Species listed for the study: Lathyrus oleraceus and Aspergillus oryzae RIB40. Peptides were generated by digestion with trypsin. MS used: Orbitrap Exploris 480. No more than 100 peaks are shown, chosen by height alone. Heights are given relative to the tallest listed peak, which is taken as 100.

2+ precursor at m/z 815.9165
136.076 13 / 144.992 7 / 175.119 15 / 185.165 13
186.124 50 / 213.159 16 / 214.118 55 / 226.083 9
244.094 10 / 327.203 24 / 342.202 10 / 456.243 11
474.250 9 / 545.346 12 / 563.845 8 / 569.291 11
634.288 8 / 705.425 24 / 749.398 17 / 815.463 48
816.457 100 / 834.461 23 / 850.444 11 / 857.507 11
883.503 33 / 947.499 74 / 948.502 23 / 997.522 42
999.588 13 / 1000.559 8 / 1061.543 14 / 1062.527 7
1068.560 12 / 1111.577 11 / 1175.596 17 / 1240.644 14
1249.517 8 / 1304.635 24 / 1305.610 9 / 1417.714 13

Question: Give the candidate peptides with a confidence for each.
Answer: NVLENNPTGM[+15.9949]ASVLR - 0.99

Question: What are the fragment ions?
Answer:
y1: 175.119
y5: 545.346
y7: 749.398
y8: 850.444
y9: 947.499
y9++: 474.250
y10: 1061.543
y11: 1175.596
y12: 1304.635
y13: 1417.714
b2: 214.118
b3: 327.203
b4: 456.243
y9-CH4SO: 883.503
a2: 186.124
int(VL-CO): 185.165
int(VL): 213.159
int(EN-H2O): 226.083
int(EN): 244.094
int(VLE): 342.202
y9 iso1: 948.502

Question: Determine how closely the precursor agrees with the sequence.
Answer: m/z calculated: 815.9145. Resulting error: +2.4 ppm.

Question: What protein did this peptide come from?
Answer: DNA, SC020 (AO090020000650, Q2U3R5, Aspergillus oryzae), residues 415 to 429.

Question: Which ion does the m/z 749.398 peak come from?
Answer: m/z 749.398 is identified as y7, representing the last 7 residues (GMASVLR), charge 1+.

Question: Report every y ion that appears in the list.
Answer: y1, y5, y7, y8, y9, y10, y11, y12 and y13.